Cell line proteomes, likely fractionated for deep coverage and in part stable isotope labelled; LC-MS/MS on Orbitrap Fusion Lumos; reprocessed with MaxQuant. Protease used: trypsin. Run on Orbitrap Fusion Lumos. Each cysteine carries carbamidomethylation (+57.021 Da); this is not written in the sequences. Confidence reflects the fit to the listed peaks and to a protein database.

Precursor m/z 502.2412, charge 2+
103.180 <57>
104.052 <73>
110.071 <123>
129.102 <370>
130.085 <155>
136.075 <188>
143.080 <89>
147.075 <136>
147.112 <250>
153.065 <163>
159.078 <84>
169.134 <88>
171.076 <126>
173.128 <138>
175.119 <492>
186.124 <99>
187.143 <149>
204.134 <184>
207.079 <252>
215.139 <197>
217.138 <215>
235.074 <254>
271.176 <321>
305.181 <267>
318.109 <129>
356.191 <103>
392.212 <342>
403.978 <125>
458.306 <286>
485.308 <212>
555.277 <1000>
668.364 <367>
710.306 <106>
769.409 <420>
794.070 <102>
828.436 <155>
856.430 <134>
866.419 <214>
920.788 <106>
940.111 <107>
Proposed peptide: M[Oxidation]STIYSTGK (99%)
Chemical formula: C42H70N10O16S; Precursor error: -1.3 ppm; Intensity explained: 60%; Precursor neutral mass: 1002.468 Da
Peak identities: 104.052 -> immonium M, 129.102 -> y1-H2O, 130.085 -> y1-NH3, 136.075 -> immonium Y, 147.112 -> y1, 159.078 -> int. TG, 171.076 -> b2-CH4SO, 186.124 -> y2-H2O, 187.143 -> int. TI-CO, 204.134 -> y2, 207.079 -> a2, 215.139 -> int. TI, 235.074 -> b2, 305.181 -> y3, 318.109 -> b3-H2O, 392.212 -> y4, 555.277 -> y5, 668.364 -> y6, 769.409 -> y7, 856.430 -> y8